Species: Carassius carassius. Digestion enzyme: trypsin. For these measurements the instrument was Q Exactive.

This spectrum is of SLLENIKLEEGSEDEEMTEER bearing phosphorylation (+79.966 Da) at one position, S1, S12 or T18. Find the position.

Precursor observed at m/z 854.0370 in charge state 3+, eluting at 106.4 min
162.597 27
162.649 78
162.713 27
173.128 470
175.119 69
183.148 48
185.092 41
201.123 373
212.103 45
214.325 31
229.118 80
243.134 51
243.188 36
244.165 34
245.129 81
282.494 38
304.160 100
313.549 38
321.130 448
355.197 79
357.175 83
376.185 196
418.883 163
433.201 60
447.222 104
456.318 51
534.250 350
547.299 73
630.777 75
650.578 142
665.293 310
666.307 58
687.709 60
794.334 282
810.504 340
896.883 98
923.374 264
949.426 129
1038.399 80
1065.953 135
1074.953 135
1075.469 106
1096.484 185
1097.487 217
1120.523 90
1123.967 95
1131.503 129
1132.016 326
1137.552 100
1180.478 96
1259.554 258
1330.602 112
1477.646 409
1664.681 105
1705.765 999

Position of the modification: S12. Written out: SLLENIKLEEGS(ph)EDEEMTEER. Agreement with y4 at 534.250, y5 at 665.293 and y6 at 794.334 is found for S12 but not for T18. b2 at 201.123, y18^2 at 1123.967 and y19^2 at 1180.478: consistent with S12, not with S1.

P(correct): 99%
Annotation: a2 = 173.13, y1 = 175.12, b2 = 201.12, y2 = 304.16, int. LEN = 357.18, y3 = 433.20, y4 = 534.25, y5 = 665.29, y6 = 794.33, y15-98^2 = 896.88, y7 = 923.37, y8 = 1038.40, y18-98^2 = 1074.95, y18^2 = 1123.97, y19-98^2 = 1131.50, y19^2 = 1180.48, y14-98 = 1664.68